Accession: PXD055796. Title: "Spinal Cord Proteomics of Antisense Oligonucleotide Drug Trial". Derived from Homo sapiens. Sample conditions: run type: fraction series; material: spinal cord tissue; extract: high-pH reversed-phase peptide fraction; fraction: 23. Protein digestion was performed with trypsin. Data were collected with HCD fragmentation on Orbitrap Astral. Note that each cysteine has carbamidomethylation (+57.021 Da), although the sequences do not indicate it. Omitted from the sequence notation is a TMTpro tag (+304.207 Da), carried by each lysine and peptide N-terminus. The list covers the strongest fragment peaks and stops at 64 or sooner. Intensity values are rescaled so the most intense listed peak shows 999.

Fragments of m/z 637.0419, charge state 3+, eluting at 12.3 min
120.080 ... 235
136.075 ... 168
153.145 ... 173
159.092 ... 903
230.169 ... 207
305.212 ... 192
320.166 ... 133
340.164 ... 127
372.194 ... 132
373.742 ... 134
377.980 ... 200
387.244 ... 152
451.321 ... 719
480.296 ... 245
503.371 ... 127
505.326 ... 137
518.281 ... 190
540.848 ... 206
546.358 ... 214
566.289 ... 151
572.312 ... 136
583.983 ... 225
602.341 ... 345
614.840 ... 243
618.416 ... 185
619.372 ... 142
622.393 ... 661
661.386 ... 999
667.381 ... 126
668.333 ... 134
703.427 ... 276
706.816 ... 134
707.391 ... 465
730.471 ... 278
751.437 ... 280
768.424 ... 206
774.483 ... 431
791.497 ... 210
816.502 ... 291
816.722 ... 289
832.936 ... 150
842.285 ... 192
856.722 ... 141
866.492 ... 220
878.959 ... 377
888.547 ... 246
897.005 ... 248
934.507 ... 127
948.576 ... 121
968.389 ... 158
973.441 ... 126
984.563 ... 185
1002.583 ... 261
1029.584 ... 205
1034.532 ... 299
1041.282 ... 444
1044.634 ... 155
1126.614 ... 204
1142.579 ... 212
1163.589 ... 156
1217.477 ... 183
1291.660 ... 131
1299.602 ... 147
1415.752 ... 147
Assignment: LQDLR(+0.98)AWVGNK (confidence 90%)
Theoretical neutral mass: 1908.1078 Da
Explained intensity: 28%
Bond coverage: 6 of 10
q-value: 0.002
Organism: Homo sapiens
Measured neutral mass: 1908.104 Da
Peak identities:
* 159.092 = imm(W)
* 451.321 = y1
* 546.358 = b2
* 622.393 = y3
* 661.386 = b3
* 774.483 = b4
* 984.563 = b6-H2O
* 1002.583 = b6